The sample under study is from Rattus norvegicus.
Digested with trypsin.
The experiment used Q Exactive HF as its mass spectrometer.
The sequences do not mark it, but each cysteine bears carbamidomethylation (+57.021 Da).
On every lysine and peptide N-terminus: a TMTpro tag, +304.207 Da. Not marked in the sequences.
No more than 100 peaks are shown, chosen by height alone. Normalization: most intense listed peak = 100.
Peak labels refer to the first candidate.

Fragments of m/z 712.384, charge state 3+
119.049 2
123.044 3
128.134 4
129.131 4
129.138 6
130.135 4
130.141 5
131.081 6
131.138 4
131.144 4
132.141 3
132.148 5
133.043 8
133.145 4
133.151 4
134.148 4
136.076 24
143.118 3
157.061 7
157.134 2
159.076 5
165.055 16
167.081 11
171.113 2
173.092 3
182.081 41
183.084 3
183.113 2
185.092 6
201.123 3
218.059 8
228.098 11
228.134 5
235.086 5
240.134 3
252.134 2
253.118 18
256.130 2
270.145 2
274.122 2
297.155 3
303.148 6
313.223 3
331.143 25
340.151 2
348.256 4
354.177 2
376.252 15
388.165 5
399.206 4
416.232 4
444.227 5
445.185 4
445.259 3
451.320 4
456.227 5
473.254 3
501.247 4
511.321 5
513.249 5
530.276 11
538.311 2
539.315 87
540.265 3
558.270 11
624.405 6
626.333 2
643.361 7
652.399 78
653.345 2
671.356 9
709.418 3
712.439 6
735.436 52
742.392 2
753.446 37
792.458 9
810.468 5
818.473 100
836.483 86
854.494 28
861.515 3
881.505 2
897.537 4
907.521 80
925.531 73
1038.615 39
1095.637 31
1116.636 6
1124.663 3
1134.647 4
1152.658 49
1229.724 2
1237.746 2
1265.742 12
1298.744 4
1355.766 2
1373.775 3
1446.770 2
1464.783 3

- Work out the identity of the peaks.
  y1 +Y (182.081), y2 +A (253.118), y3 +S (340.151), y5 +IS (540.265), y6 +L (653.345), b1 +A (376.252), b2 +Y (539.315), b3 +I (652.399), b4 +T (753.446), b5 +T (854.494), b6 +A (925.531), b7 +L (1038.615), b8 +G (1095.637), b9 +G (1152.658), b10 +L (1265.742), b4-18 (735.436), b5-18 (836.483), b6-18 (907.521), b9-18 (1134.647), b12-18 (1464.783), a1 (348.256), a2 (511.321), a3 (624.405), a6 (897.537), a9 (1124.663), a10 (1237.746), int. SA-28 (131.081), int. LG-28 (143.118), int. SA (159.076), int. LG (171.113), int. TA (173.092), int. IS-18 (183.113), int. IS (201.123), int. CG (218.059), int. LGG (228.134), int. LC (274.122), int. GLC (331.143), int. GGLC (388.165), int. LCGL (444.227), imm(C(cam)) (133.043), imm(Y) (136.076), tag reporter (128.134), tag reporter (129.131), tag reporter (129.138), tag reporter (130.135), tag reporter (130.141), tag reporter (131.138), tag reporter (131.144), tag reporter (132.141), tag reporter (132.148), tag reporter (133.145), tag reporter (133.151), tag reporter (134.148), y1 iso1 (183.084)

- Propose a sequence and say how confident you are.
    AYITTALGGLCGLISSAY - 99%

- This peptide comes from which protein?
  NADH dehydrogenase [ubiquinone] 1 alpha subcomplex subunit 11 (Ndufa11, Q80W89), residues 22 to 39.

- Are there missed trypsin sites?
  No site was missed.